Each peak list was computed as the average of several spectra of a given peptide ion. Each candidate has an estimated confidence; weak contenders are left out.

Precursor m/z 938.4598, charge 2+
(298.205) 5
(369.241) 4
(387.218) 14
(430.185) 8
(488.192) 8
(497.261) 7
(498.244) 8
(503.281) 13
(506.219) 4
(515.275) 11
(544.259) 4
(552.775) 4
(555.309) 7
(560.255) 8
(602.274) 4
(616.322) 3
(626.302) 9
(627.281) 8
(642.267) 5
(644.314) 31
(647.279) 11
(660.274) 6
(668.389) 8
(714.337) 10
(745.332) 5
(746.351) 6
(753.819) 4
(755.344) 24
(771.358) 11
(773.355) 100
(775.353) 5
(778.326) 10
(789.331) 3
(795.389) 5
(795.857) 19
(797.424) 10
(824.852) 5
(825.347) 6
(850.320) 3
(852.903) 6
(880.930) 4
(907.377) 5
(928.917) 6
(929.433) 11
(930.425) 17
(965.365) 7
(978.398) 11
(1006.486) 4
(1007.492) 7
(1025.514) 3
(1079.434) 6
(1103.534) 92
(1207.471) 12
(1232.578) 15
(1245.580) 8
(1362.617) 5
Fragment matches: 503.281 y(4), 795.389 y(6), 1006.486 y(8), 1103.534 y(9), 1232.578 y(10), 745.332 y(12)^2, 795.857 y(13)^2, 387.218 b(4), 515.275 b(5), 644.314 b(6), 773.355 b(7), 497.261 b(5)-18, 498.244 b(5)-17, 626.302 b(6)-18, 627.281 b(6)-17, 755.344 b(7)-18, 616.322 a(6), 929.433 prec-18^2, 488.192 TQEE internal, 714.337 PPNYEI internal
ID: TALTQEEPPNYEIGWK
Probability: 99%
Modified residues: none | Chemical formula: C85H126N20O28 | Residues the ladder does not order: T1-L3, P9-N10, Y11-E12, I13-K16

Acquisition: The biological material was derived from Zea mays. Spectra were acquired by CID fragmentation.